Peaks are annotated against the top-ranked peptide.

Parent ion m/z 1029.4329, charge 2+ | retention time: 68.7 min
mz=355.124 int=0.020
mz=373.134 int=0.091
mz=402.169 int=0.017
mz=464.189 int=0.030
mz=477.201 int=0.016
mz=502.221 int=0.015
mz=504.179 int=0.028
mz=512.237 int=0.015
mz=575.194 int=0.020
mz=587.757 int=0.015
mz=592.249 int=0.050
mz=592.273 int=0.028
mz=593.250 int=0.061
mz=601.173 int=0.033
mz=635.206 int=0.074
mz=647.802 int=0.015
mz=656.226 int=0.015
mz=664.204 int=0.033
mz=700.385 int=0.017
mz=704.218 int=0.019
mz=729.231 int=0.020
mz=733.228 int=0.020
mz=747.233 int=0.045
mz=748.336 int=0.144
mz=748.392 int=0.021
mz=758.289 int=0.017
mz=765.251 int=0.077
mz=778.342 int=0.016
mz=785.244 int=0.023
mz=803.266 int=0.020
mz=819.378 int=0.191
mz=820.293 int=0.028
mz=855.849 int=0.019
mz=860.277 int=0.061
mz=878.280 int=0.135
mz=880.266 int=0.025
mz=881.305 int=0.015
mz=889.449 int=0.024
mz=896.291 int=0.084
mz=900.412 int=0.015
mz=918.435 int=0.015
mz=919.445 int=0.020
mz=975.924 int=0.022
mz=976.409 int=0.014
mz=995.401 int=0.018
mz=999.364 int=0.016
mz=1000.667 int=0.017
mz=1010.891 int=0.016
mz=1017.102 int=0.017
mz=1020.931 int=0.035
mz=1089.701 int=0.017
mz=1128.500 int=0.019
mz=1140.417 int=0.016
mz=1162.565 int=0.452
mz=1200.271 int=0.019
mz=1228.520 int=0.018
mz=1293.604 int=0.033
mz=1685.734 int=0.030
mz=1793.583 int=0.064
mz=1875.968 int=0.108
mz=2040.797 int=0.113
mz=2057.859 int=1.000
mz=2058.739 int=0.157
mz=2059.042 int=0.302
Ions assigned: 355.124 (b3-18), 373.134 (b3), 464.189 (y3), 504.179 (b4), 592.249 (y5), 664.204 (b5), 747.233 (b6-18), 748.336 (y7), 765.251 (b6), 819.378 (y8), 878.280 (b7-18), 896.291 (b7), 918.435 (y9), 1140.417 (b9), 1162.565 (y11), 1293.604 (y12), 1685.734 (y15), 2057.859 (precursor)
Hits:
  ENEMC[Carbamidomethyl]TMPFVAGVGAC[Carbamidomethyl]ER: 0.99
PTMs: carbamidomethylation on C5 and carbamidomethylation on C16; Mass error: +1.8 ppm; Cleavages seen: 10 of 17; Neutral mass: 2056.851 Da

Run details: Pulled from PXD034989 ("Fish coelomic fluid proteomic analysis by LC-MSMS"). The peptides result from digestion with trypsin. Which instrument? timsTOF Pro.